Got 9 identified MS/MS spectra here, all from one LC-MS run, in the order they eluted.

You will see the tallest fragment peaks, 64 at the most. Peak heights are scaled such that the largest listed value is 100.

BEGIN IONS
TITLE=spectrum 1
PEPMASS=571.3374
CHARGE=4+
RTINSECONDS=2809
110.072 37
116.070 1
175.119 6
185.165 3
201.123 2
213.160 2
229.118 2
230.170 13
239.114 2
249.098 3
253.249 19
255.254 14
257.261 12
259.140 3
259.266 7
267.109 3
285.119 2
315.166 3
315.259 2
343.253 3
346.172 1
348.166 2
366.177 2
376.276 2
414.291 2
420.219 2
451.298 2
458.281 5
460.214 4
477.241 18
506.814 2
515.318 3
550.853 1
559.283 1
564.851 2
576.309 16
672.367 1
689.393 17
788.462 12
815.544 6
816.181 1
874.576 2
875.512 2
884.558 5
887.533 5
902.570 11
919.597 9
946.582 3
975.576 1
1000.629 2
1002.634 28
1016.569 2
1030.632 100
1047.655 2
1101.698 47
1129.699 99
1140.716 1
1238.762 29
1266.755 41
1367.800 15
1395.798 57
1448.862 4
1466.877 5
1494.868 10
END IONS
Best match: (tmt)-IDK(tmt)SQVHEVVLVGGSTR
Confidence: very strong, 99%
Modified residues: a TMT 6/10/11-plex tag on the N-terminus and a TMT 6/10/11-plex tag on K3
Mass error: +2.0 ppm
Order taken from the database: G14-T16
Identified fragments:
110.07	immonium H
175.12	y1+
185.17	int(VL-CO)
201.12	int(EV-CO)
213.16	int(VL)
229.12	int(EV)
230.17	cleaved tag
239.11	int(HE-CO)
249.10	int(HE-H2O)
259.14	y2-NH3+
267.11	int(HE)
315.17	int(SQV)
315.26	a1+
343.25	b1+
346.17	y3-NH3+
348.17	int(VHE-H2O)
366.18	int(VHE)
420.22	y4+
458.28	b2+
460.21	y5-NH3+
477.24	y5+
506.81	b5-H2O++
559.28	y6-NH3+
576.31	y6+
672.37	y7-NH3+
689.39	y7+
788.46	y8+
815.54	b3+
874.58	a4+
884.56	b4-H2O+
887.53	y9+
902.57	b4+
1002.63	a5+
1016.57	y10+
1030.63	b5+
1101.70	a6+
1129.70	b6+
1238.76	a7+
1266.76	b7+
1367.80	a8+
1395.80	b8+
1466.88	a9+
1494.87	b9+

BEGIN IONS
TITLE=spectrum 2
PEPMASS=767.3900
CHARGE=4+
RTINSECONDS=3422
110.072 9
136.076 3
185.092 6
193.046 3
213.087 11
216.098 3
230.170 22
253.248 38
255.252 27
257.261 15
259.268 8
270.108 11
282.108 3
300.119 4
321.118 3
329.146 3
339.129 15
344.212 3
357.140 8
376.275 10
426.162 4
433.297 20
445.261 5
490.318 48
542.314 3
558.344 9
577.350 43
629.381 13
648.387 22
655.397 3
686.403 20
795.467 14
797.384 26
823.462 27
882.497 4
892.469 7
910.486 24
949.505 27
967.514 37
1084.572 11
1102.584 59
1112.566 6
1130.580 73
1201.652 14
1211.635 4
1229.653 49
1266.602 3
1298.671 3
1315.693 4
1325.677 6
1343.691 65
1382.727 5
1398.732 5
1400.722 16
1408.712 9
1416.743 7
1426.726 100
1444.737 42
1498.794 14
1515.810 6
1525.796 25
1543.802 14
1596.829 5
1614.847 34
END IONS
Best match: [+229.1629]-NTLAGHSGYVNTVAVSPDGSLC[+45.9877]ASGGK[+229.1629]
Confidence: strong, 90%
Identified fragments:
110.07	immonium H
136.08	immonium Y
185.09	int(SP)
213.09	int(PD)
216.10	int(NT)
230.17	cleaved tag
270.11	int(PDG)
282.11	int(SPD-H2O)
300.12	int(SPD)
344.21	b1+
357.14	int(SPDG)
376.28	y1+
433.30	y2+
445.26	b2+
490.32	y3+
558.34	b3+
577.35	y4+
629.38	b4+
648.39	y5+
686.40	b5+
795.47	a6+
797.38	y6+
823.46	b6+
882.50	a7+
910.49	b7+
949.51	b17++
967.51	b8+
1102.58	a9+
1112.57	b9-H2O+
1130.58	b9+
1201.65	a10+
1211.64	b10-H2O+
1229.65	b10+
1266.60	y11+
1315.69	a11+
1325.68	b11-H2O+
1343.69	b11+
1416.74	a12+
1426.73	b12-H2O+
1444.74	b12+
1515.81	a13+
1525.80	b13-H2O+
1543.80	b13+
1596.83	b14-H2O+
1614.85	b14+

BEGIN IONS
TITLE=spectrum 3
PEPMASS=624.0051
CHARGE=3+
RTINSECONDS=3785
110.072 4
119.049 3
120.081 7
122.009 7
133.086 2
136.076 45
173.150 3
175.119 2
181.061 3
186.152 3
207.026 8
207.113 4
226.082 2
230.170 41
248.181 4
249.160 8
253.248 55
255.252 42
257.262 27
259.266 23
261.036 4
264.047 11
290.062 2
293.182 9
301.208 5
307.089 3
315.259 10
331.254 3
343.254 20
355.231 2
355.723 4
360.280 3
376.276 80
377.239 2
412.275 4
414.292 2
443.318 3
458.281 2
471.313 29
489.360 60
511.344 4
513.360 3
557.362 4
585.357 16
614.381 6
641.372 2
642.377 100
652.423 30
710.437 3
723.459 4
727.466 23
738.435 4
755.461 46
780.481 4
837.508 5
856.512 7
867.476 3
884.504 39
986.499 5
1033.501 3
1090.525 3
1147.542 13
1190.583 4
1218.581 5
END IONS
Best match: [+229.1629]-LQNGLEC[+45.9877]GGAYIK[+229.1629]
Confidence: strong, 90%
Identified fragments:
136.08	immonium Y
207.03	int(C[+45.9877]G)
230.17	cleaved tag
264.05	int(C[+45.9877]GG)
315.26	a1+
343.25	b1+
376.28	y1+
443.32	a2+
471.31	b2+
489.36	y2+
557.36	a3+
585.36	b3+
614.38	a4+
642.38	b4+
652.42	y3+
723.46	y4+
727.47	a5+
738.44	b5-NH3+
755.46	b5+
780.48	y5+
837.51	y6+
856.51	a6+
867.48	b6-NH3+
884.50	b6+
986.50	y7+
1033.50	b7+
1090.53	b8+
1147.54	b9+
1190.58	a10+
1218.58	b10+

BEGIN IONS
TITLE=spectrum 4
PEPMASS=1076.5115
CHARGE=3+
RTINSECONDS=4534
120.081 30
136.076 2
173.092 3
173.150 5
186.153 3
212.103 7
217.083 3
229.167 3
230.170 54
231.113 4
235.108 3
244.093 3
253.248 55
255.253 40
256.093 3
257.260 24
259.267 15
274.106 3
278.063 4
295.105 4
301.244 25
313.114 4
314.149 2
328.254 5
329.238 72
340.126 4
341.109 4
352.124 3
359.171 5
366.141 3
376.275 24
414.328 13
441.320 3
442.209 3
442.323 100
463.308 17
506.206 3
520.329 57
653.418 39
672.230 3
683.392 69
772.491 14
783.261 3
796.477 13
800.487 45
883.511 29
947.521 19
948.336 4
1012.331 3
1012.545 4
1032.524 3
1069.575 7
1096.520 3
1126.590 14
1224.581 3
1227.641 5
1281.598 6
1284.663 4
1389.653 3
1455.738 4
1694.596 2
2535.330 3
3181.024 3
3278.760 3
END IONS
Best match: [+229.1629]-VIPNFM[+15.9949]C[+45.9877]QGGDFTAGNGTGGESIYGSK[+229.1629]
Confidence: strong, 90%
Identified fragments:
120.08	immonium F
136.08	immonium Y
173.09	int(TA)
212.10	int(PN)
217.08	int(ES)
230.17	cleaved tag
244.09	int(GGE)
256.09	int(GES-H2O)
274.11	int(GES)
278.06	int(C[+45.9877]Q)
301.24	a1+
329.24	b1+
359.17	int(PNF)
376.28	y1+
414.33	a2+
442.32	b2+
463.31	y2+
506.21	int(PNFM[+15.9949])
520.33	y3+
653.42	b4+
683.39	y4+
772.49	a5+
783.26	int(PNFM[+15.9949]C[+45.9877]Q)
796.48	y5+
800.49	b5+
883.51	y6+
947.52	b6+
1012.55	y7+
1032.52	b7-CH4SO+
1069.58	y8+
1096.52	b7+
1126.59	y9+
1224.58	b8+
1227.64	y10+
1281.60	b9+
1284.66	y11+
1389.65	b11-CH4SO+
1455.74	y13+

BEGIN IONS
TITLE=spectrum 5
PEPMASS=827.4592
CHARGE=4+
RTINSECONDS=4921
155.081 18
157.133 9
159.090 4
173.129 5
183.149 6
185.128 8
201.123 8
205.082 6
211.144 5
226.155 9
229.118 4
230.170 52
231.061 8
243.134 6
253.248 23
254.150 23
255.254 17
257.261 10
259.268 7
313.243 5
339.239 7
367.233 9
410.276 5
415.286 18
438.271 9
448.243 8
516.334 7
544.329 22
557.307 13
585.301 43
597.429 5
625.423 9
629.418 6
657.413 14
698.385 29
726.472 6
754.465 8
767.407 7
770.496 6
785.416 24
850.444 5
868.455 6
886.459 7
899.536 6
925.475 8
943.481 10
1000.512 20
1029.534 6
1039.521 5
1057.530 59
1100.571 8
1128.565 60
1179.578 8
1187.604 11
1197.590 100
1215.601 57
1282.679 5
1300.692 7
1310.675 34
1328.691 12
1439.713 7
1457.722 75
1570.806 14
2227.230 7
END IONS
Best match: (tmt)-MSHISTGGGASLELLEGK(tmt)PLPGVLALDDA
Confidence: very strong, 99%
Modified residues: a TMT 6/10/11-plex tag on the N-terminus and a TMT 6/10/11-plex tag on K18
Mass error: +3.9 ppm
Order taken from the database: M1-S2, L15-K18, P19-D27, D28-A29
Identified fragments:
155.08	int(PG)
157.13	int(LA-CO)
173.13	int(IS-CO)
183.15	int(PL-CO)
185.13	int(LA)
201.12	int(IS)
205.08	y2+
211.14	int(PL)
229.12	int(LD)
230.17	cleaved tag
231.06	int(DD)
243.13	int(LE)
254.15	int(PGV)
367.23	int(LPGV)
415.29	int(GK(tmt))
438.27	int(PGVLA)
448.24	b2+
544.33	int(EGK(tmt))
557.31	a3+
585.30	b3+
625.42	int(GK(tmt)PL)
657.41	int(LEGK(tmt))
698.39	b4+
767.41	b5-H2O+
785.42	b5+
868.46	b6-H2O+
886.46	b6+
925.48	b7-H2O+
943.48	b7+
1000.51	b8+
1029.53	a9+
1039.52	b9-H2O+
1057.53	b9+
1100.57	a10+
1128.57	b10+
1187.60	a11+
1197.59	b11-H2O+
1215.60	b11+
1300.69	a12+
1310.68	b12-H2O+
1328.69	b12+
1439.71	b13-H2O+
1457.72	b13+
1570.81	b14+
2227.23	b18+

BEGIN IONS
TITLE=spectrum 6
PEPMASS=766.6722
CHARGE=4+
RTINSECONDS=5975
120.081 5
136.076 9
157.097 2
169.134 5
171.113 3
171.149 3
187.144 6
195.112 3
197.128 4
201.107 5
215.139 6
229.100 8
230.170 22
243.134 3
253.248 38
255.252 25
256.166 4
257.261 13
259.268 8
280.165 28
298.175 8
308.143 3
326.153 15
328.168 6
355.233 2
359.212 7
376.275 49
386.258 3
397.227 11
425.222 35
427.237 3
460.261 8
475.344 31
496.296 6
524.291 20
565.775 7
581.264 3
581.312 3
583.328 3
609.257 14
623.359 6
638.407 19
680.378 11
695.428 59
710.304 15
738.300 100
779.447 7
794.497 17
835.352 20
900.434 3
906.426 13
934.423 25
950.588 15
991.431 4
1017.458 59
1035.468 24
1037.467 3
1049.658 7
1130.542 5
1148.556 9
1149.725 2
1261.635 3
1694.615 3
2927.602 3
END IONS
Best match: [+229.1629]-ETC[+45.9877]EPVTIIETPPMVVVGVVGYVK[+229.1629]
Confidence: strong, 90%
Identified fragments:
136.08	immonium Y
157.10	int(VG)
169.13	int(PV-CO)
187.14	int(TI-CO)
195.11	int(PP)
197.13	int(PV)
201.11	int(PM-CO)
215.14	int(TI)
229.10	int(PM)
230.17	cleaved tag
243.13	int(IE)
256.17	int(VVG)
280.17	int(PVT-H2O)
298.18	int(PVT)
326.15	int(PPM)
328.17	int(PMV)
355.23	int(VVVG)
359.21	b1+
376.28	y1+
425.22	int(PPMV)
427.24	int(PMVV)
460.26	b2+
475.34	y2+
524.29	int(PPMVV)
581.26	a3+
583.33	int(PMVVVG)
609.26	b3+
623.36	int(PPMVVV)
638.41	y3+
695.43	y4+
710.30	a4+
738.30	b4+
794.50	y5+
835.35	b5+
906.43	a6+
934.42	b6+
950.59	y7+
1017.46	b7-H2O+
1035.47	b7+
1049.66	y8+
1130.54	b8-H2O+
1148.56	b8+
1261.64	b9+

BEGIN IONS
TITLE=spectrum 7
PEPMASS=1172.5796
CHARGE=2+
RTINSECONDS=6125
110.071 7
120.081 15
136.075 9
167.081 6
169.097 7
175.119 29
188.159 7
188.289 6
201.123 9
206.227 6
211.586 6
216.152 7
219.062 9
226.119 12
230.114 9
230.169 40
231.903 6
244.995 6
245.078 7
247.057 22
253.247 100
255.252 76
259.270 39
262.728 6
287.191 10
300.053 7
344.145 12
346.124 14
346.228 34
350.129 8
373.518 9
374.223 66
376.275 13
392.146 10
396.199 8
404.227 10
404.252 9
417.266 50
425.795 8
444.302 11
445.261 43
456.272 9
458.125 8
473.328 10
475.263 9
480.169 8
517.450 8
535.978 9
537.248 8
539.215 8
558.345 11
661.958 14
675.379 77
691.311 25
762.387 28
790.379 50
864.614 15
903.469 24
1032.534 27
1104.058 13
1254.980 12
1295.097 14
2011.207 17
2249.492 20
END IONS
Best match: [+229.1629]-GSAPC[+45.9877]VLFFDELDSIATQR
Confidence: strong, 90%
Identified fragments:
120.08	immonium F
175.12	y1+
230.17	cleaved tag
287.19	b1+
346.12	int(PC[+45.9877]V)
346.23	a2+
374.22	b2+
392.15	int(FDE)
404.23	y3+
417.27	a3+
445.26	b3+
475.26	y4+
539.22	int(FFDE)
675.38	y6+
691.31	b5+
762.39	a6+
790.38	b6+
903.47	b7+
1032.53	y9+

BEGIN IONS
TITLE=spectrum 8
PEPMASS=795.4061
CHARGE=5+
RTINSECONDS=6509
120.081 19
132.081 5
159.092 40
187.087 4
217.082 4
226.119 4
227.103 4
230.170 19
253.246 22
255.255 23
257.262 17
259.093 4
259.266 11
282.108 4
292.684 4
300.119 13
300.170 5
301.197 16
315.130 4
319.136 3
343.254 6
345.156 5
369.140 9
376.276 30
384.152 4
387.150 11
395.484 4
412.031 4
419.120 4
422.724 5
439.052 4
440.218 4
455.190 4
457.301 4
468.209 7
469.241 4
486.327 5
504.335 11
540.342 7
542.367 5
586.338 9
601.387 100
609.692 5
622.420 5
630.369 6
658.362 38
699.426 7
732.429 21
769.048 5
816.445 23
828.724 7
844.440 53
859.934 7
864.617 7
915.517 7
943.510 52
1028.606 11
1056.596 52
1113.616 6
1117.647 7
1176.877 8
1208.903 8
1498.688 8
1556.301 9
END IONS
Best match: (tmt)-LGEEWVLWASEEFGFITPSDSVSTGSSIMPQK(tmt)
Confidence: strong, 90%
Modified residues: a TMT 6/10/11-plex tag on the N-terminus and a TMT 6/10/11-plex tag on K32
Mass error: +0.8 ppm
Order taken from the database: G2-E4, W8-I28
Identified fragments:
120.08	immonium F
159.09	immonium W
217.08	int(SE)
226.12	int(PQ)
230.17	cleaved tag
259.09	int(EE)
282.11	int(PSD-H2O)
292.68	y3-NH3++
300.12	int(PSD)
300.17	int(LW)
301.20	y3++
343.25	b1+
345.16	int(WAS)
376.28	y1+
387.15	int(PSDS)
486.33	y2-H2O+
504.34	y2+
601.39	y3+
630.37	a4+
658.36	b4+
732.43	y4+
816.45	a5+
844.44	b5+
915.52	y6-NH3+
943.51	b6+
1056.60	b7+

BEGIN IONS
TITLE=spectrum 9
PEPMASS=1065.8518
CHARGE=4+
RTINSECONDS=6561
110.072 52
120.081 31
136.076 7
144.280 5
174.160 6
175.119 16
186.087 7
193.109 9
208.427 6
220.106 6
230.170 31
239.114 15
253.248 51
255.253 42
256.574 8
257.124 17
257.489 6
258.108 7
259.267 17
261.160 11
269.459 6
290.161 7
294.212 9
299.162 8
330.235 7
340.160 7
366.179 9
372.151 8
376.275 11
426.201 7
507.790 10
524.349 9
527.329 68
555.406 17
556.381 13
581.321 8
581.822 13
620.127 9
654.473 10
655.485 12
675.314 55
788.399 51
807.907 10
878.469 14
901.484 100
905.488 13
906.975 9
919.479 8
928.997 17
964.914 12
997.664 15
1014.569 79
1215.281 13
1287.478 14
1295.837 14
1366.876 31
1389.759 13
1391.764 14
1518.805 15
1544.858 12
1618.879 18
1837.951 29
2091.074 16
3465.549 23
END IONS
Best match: (tmt)-QSDDIILFIDEVHTLIGAGAAEGAIDAANILK(tmt)PALAR
Confidence: strong, 90%
Modified residues: a TMT 6/10/11-plex tag on the N-terminus and a TMT 6/10/11-plex tag on K32
Mass error: +4.9 ppm
Order taken from the database: Q1-D4, F8-D10, E11-D26, A28-I30, L31-K32, P33-A36
Identified fragments:
110.07	immonium H
120.08	immonium F
175.12	y1+
186.09	int(AN)
230.17	cleaved tag
239.11	int(HT)
257.12	int(AAN)
258.11	int(AEG)
261.16	int(LF)
330.24	a1+
366.18	int(EVH)
372.15	int(DAAN)
527.33	y5+
675.31	b4+
788.40	b5+
901.48	b6+
919.48	b14-H2O++
997.66	y7+
1014.57	b7+
1295.84	y10+
1366.88	y11+
1389.76	b10+
1837.95	b14-H2O+

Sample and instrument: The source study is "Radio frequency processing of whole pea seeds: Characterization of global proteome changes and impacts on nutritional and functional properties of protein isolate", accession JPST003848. Sample: Lathyrus oleraceus subsp. oleraceus. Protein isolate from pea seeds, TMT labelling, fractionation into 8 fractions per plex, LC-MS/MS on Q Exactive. Recorded for this sample: material: seed protein isolate. The proteins had been digested by trypsin. Which instrument? Q Exactive.